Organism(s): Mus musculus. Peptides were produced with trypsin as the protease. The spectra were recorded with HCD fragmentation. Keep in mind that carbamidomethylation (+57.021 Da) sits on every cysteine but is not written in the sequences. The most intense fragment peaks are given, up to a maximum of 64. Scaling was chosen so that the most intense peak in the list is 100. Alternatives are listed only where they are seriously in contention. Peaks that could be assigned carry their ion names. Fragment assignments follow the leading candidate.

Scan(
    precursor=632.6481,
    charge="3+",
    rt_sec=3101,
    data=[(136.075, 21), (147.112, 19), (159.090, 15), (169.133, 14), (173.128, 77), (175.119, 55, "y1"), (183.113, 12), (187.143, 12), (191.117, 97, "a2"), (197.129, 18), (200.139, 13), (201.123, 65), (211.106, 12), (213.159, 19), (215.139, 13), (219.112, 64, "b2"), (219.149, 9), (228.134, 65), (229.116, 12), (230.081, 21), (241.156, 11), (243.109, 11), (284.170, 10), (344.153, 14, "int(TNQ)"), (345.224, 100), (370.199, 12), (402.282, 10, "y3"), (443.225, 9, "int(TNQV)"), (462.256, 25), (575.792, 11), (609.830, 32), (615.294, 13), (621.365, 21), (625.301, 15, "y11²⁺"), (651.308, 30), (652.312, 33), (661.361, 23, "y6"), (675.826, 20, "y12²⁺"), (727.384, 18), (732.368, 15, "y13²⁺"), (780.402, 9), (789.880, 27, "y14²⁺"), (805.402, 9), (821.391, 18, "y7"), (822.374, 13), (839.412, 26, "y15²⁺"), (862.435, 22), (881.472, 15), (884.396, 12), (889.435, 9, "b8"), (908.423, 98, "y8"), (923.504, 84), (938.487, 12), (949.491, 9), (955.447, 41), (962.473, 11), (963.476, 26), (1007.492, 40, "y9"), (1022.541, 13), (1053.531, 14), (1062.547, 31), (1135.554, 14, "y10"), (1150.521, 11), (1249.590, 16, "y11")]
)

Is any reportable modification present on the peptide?
No, none to report.

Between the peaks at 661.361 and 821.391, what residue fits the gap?
Gap of 160.030 observed, consistent with residue mass 160.031 for cysteine (C) with carbamidomethylation.

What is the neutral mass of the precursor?
The m/z less the proton mass (1.00728), all multiplied by 3, is 1894.922 Da.

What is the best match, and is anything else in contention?
AFVDLTNQVSCSGDVKR [high]

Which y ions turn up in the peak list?
y1, y3, y6, y7, y8, y9, y10, y11, y12, y13, y14 and y15.

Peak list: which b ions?
b2 and b8.

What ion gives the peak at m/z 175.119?
The ion y1 gives the peak at m/z 175.119; it corresponds to the last residue (R), charge 1+.

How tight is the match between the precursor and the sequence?
The computed m/z is 632.6475; the error is therefore +0.9 ppm.